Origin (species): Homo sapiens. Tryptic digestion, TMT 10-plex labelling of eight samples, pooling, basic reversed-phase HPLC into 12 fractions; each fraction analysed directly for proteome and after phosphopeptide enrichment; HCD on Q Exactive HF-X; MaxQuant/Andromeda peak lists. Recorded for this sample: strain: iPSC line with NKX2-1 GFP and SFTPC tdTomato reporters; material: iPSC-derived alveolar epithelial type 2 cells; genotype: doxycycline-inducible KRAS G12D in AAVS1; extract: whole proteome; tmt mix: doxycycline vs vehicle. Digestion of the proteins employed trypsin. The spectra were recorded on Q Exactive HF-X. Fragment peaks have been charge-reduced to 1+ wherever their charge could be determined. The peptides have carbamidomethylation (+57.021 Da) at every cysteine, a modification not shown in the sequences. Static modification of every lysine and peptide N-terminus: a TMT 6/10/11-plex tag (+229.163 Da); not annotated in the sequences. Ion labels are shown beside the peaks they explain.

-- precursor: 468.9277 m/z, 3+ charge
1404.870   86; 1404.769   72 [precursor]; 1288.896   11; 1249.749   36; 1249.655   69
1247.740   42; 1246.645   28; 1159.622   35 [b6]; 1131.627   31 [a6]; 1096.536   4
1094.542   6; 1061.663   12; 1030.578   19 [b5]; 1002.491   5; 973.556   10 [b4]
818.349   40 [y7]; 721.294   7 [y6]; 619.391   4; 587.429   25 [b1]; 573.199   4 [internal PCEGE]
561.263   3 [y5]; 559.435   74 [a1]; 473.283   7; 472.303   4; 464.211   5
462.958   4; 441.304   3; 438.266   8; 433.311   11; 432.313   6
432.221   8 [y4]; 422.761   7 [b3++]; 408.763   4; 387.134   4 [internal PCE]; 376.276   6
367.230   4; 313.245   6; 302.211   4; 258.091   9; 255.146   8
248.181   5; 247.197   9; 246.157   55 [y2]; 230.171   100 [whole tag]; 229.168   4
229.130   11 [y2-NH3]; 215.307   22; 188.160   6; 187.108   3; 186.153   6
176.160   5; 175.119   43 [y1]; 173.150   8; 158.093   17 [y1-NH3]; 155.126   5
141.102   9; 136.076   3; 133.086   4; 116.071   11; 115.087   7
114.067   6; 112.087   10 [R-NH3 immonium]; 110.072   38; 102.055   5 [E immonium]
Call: KPCEGEAR
Estimated probability: 0.99
Other candidates: nothing close
Chemical formula: C53[13C]8H103N15[15N]2O18S
Explained intensity: 51%
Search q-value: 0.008
Species: Homo sapiens
Observed mass: 1403.761 Da
Specificity: one end was not made by the enzyme